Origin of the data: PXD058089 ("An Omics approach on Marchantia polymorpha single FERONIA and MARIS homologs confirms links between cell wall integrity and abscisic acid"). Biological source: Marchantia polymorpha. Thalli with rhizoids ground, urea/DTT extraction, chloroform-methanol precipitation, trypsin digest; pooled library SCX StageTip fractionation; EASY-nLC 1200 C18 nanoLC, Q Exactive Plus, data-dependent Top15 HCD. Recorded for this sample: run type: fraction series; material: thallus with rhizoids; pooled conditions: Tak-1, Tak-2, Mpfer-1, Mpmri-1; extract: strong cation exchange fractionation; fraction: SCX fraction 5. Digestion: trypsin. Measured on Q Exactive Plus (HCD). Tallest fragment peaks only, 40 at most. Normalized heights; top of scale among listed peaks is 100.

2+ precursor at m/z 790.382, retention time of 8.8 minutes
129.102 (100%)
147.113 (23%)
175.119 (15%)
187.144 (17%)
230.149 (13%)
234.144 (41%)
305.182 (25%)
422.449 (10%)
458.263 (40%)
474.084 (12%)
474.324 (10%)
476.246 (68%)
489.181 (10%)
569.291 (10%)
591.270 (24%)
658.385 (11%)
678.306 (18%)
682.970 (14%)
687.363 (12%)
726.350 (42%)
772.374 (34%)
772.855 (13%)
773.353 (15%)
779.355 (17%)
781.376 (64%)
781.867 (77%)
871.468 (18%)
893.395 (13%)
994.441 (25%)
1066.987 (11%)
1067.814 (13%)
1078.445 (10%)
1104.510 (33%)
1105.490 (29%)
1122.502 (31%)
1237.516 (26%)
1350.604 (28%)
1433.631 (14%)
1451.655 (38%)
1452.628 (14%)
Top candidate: KTLDQTNTSN(+0.98)GNASK
Certainty: very high, 99%
Other possibilities: none in contention
PTMs: deamidation on N10
Chemical formula: C62H106N20O28
Monoisotopic mass: 1578.7485 Da
Share of listed intensity explained: 74%
Cleavages seen: 13 of 14
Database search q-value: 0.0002
Neutral mass: 1578.749 Da
Assignments: {"129.102": "y1-H2O+", "781.867": "precursor-NH3++", "476.246": "y5+", "781.376": "precursor-H2O++", "234.144": "y2+", "458.263": "b4+", "1451.655": "y14+", "1104.510": "b10+", "1122.502": "y11+", "1105.490": "y11-NH3+", "1350.604": "y13+", "1237.516": "y12+", "994.441": "y10+", "305.182": "y3+", "591.270": "y6+", "147.113": "y1+", "678.306": "y7+", "779.355": "y8+", "1433.631": "b14+", "230.149": "b2+", "893.395": "y9+", "687.363": "b6+", "569.291": "b5-NH3+"}